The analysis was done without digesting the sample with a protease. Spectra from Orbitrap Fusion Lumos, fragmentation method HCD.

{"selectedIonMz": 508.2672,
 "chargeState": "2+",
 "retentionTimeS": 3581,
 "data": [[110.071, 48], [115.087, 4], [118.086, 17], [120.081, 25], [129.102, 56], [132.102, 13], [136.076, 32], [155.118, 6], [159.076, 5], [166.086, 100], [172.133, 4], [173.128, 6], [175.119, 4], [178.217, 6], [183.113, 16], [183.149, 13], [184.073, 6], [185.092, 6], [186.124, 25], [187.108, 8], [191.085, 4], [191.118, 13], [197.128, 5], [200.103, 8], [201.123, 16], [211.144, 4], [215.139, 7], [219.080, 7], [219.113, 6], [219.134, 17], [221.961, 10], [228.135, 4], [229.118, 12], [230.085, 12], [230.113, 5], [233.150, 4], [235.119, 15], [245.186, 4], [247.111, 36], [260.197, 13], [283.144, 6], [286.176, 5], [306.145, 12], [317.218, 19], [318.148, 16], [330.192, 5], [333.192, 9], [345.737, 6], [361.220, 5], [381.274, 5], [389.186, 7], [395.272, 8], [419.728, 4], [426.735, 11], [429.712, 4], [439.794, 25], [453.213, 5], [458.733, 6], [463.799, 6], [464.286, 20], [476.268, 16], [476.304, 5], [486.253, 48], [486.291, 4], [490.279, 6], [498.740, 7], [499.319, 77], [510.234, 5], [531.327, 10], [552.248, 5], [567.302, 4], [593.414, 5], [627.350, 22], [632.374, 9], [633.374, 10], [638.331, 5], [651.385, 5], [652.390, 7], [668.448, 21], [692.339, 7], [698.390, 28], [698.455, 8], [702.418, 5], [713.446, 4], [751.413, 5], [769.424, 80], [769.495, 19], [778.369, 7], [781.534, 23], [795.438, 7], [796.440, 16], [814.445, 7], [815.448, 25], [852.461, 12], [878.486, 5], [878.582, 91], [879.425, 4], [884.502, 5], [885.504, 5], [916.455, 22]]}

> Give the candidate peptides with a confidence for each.
VM(ox)AAYFGKI
ID confidence: confident

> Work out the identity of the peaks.
Imm-F 120.08
y1 132.10
Imm-Y 136.08
b2-CH4SO 183.11
b2 247.11
y2 260.20
internal AAY 306.15
y3 317.22
b3 318.15
internal FGK 333.19
b4 389.19
y8-CH4SO 2+ 426.74
internal AAYF 453.21
y8 2+ 458.73
y4 464.29
parent-CH4SO 2+ 476.27
b5 552.25
y5 627.35
b7-CH4SO 692.34
y6 698.39
y7 769.42
y8-CH4SO 852.46
y8 916.46